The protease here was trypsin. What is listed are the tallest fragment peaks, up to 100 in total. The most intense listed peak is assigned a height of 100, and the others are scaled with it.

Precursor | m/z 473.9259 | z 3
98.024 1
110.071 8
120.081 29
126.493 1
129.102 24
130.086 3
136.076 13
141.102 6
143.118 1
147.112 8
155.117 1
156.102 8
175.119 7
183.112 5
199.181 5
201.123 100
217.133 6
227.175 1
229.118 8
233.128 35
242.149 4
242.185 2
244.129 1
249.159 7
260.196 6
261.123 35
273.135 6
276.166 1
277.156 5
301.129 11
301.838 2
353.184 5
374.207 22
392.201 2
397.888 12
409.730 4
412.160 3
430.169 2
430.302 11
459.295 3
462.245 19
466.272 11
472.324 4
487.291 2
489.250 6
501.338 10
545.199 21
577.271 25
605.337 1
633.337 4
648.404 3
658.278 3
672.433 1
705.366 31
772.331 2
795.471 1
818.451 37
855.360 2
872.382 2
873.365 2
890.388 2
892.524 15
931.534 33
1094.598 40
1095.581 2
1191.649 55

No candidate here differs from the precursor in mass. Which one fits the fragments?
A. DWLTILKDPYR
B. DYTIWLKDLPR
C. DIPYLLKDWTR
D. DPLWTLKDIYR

C fits best.

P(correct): 99%
Ion assignments: {"imm(Y)": 136.076, "y1": 175.119, "internal LL-CO": 199.181, "a2": 201.123, "internal LL": 227.175, "b2": 229.118, "internal PY-CO": 233.128, "internal LK": 242.185, "internal KD": 244.129, "internal YL-CO": 249.159, "internal PY": 261.123, "y2": 276.166, "internal YL": 277.156, "y5(2+)": 353.184, "internal IPY": 374.207, "y9(3+)": 397.888, "y6(2+)": 409.730, "y3": 462.245, "y7(2+)": 466.272, "internal IPYL": 487.291, "y4": 577.271, "y5": 705.366, "y6": 818.451, "y7": 931.534, "y8": 1094.598, "y9": 1191.649}
Looks chimeric with: HYEDLNTKPFFAGLIK (4+, m/z 474.00): y1 147.112, y2 260.196, b2 301.129, b3 430.169, y4 430.302, y5 501.338, b4 545.199, y6 648.404, b5 658.278, y7 795.471, y8 892.524